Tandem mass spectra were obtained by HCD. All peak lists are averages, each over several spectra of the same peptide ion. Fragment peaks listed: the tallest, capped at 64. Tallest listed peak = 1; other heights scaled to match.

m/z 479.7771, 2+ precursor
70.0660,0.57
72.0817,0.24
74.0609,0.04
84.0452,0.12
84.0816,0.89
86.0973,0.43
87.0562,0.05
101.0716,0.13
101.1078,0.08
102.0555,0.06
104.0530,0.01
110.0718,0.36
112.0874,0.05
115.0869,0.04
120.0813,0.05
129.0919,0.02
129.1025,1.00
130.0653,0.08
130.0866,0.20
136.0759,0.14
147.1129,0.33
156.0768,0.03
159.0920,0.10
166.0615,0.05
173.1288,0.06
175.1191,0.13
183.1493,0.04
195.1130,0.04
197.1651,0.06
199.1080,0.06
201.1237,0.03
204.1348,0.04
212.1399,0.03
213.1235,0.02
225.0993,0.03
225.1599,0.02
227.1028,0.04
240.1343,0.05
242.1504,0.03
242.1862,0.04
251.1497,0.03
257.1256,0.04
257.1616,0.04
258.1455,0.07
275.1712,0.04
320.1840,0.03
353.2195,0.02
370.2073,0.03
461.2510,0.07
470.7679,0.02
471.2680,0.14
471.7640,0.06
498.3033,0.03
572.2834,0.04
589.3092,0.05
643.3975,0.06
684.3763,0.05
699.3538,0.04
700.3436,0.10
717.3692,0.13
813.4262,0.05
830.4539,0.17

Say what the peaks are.
mz,ion
84.05,imm(Q-NH3)
84.08,imm(K-NH3)
86.10,imm(L/I)
101.07,imm(Q)
101.11,a1+
129.10,y1-H2O+
130.09,y1-NH3+
147.11,y1+
159.09,imm(W)
225.16,b2-NH3+
242.19,b2+
257.16,y2-H2O+
258.15,y2-NH3+
275.17,y2+
353.22,b3-NH3+
370.21,int. LQQ
461.25,y3+
470.77,precursor-H2O++
471.27,precursor-NH3++
471.76,precursor-NH3++ M+1
498.30,b4+
572.28,y4-NH3+
589.31,y4+
684.38,b5+
700.34,y5-NH3+
717.37,y5+
813.43,y6-NH3+
830.45,y6+

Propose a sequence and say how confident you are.
- KLQQWQK (99%)

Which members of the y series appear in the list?
y1, y2, y3, y4, y5 and y6.

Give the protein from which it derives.
Ribosomal RNA small subunit methyltransferase E (rsmE, P0AGL7), residues 127 to 133.